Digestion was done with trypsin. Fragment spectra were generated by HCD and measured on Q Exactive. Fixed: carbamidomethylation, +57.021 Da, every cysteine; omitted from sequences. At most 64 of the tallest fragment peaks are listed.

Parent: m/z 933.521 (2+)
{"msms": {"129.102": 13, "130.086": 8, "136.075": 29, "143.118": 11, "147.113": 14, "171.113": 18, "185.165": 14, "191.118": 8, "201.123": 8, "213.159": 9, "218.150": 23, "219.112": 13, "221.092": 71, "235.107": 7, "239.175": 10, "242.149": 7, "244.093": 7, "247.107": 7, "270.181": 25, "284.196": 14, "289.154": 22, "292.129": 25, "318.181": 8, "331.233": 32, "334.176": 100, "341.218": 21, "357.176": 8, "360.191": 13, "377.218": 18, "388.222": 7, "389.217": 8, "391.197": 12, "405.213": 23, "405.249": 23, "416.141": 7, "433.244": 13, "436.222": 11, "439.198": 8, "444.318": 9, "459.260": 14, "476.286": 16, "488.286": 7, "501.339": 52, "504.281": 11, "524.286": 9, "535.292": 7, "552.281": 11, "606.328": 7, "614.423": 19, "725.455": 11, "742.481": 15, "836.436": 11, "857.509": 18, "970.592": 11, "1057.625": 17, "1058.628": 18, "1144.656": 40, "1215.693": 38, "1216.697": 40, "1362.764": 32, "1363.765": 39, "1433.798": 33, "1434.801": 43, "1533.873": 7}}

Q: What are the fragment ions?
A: 147.113 -> y(1) +K, 218.150 -> y(2) +A, 331.233 -> y(3) +L, 444.318 -> y(4) +I, 501.339 -> y(5) +G, 614.423 -> y(6) +I, 742.481 -> y(7) +Q, 857.509 -> y(8) +D, 970.592 -> y(9) +L, 1057.625 -> y(10) +S, 1144.656 -> y(11) +S, 1215.693 -> y(12) +A, 1362.764 -> y(13) +F, 1433.798 -> y(14) +A, 221.092 -> b(2) +YG, 334.176 -> b(3) +L, 433.244 -> b(4) +V, 504.281 -> b(5) +A, 129.102 -> y(1)-H2O, 130.086 -> y(1)-NH3, 201.123 -> y(2)-NH3, 725.455 -> y(7)-NH3, 405.249 -> a(4), 476.286 -> a(5), 143.118 -> int GL-CO, 171.113 -> int GL, 185.165 -> int LV-CO, 191.118 -> int AF-CO, 213.159 -> int LV, 219.112 -> int AF, 242.149 -> int QI, 244.093 -> int DQ, 270.181 -> int GLV, 284.196 -> int LVA, 318.181 -> int VAF, 341.218 -> int GLVA, 357.176 -> int LDQ, 389.217 -> int VAFA, 136.075 -> imm Y, 1058.628 -> y(10) iso1, 1216.697 -> y(12) iso1, 1363.765 -> y(13) iso1, 1434.801 -> y(14) iso1

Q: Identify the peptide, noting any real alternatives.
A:
1) YGLVAFASSLDQIGILAK, 99%